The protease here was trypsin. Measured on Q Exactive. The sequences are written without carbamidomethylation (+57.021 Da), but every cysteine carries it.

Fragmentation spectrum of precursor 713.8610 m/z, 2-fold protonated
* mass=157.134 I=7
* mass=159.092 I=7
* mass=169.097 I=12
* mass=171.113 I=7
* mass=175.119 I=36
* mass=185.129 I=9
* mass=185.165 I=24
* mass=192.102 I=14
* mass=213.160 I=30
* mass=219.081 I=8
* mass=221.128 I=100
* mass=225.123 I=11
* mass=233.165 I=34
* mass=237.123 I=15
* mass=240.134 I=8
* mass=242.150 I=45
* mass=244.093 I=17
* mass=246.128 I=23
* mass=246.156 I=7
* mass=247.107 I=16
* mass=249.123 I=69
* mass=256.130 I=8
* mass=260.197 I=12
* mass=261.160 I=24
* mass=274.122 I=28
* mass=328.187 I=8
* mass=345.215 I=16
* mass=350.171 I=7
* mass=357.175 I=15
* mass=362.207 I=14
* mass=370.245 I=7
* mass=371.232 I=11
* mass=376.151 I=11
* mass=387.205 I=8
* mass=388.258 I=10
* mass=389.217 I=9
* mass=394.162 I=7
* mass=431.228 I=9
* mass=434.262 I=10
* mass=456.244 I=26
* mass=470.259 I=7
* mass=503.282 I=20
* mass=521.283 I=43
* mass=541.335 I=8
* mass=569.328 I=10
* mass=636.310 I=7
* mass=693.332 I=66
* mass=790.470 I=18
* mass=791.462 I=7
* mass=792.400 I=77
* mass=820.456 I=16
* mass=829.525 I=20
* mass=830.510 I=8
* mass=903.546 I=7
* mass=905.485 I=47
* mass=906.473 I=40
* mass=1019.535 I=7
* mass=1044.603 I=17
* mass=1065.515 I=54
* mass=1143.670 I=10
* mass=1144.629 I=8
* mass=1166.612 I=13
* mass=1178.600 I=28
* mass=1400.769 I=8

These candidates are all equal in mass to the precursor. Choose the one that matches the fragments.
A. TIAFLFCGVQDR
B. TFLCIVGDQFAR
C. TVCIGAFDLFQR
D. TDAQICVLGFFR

The answer is B.

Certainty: confident
Peak identities: 175.119 -> y1; 246.156 -> y2; 521.283 -> y4; 636.310 -> y5; 693.332 -> y6; 792.400 -> y7; 905.485 -> y8; 1065.515 -> y9; 1178.600 -> y10; 249.123 -> b2; 362.207 -> b3; 221.128 -> a2; 185.165 -> IV-CO internal; 213.160 -> IV internal; 233.165 -> FL-CO internal; 244.093 -> DQ internal; 246.128 -> LC-CO internal; 261.160 -> FL internal; 274.122 -> LC internal; 387.205 -> LCI internal